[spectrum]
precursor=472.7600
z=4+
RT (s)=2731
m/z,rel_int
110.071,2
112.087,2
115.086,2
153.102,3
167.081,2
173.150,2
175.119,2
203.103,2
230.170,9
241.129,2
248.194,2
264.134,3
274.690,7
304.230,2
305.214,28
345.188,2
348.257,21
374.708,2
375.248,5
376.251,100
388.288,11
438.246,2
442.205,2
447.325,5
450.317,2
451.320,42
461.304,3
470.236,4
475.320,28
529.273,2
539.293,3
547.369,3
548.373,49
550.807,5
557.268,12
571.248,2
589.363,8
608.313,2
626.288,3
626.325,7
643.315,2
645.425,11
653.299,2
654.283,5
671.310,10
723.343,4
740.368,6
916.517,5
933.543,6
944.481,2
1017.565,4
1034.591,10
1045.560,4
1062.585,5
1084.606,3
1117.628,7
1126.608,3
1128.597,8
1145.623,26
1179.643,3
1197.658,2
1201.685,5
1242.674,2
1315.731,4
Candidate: [TMTpro]-AVNSTRET[Phospho]PPK[TMTpro] [firm]
Modifications: a TMTpro tag on the N-terminus, phosphorylation on T8 and a TMTpro tag on K11
Elemental formula: C66[13C]14H137N18[15N]4O27P
Theoretical neutral mass: 1887.0112 Da
Precursor error: -0.2 ppm
Taxon: Mus musculus
Order taken from the database: S4-R6
Ions assigned: 112.087 immonium R-NH3, 274.690 y2++, 305.214 whole tag, 345.188 internal STR, 348.257 a1+, 376.251 b1+, 447.325 a2+, 451.320 y1+, 475.320 b2+, 548.373 y2+, 589.363 b3+, 645.425 y3+, 916.517 b6-NH3+, 933.543 b6+, 1034.591 a7+, 1045.560 b7-NH3+, 1062.585 b7+, 1145.623 b8-H3PO4+, 1201.685 y8-H3PO4+, 1242.674 b9-H3PO4+, 1315.731 y9-H3PO4+

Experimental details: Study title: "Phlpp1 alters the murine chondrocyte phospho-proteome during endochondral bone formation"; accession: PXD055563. The sample material stems from Mus musculus. Sample details: material: chondrocytes; extract: phosphopeptide enriched (Fe-NTA); fraction: 10. Enzymatic digestion was performed using trypsin. The instrument was Orbitrap Fusion Lumos.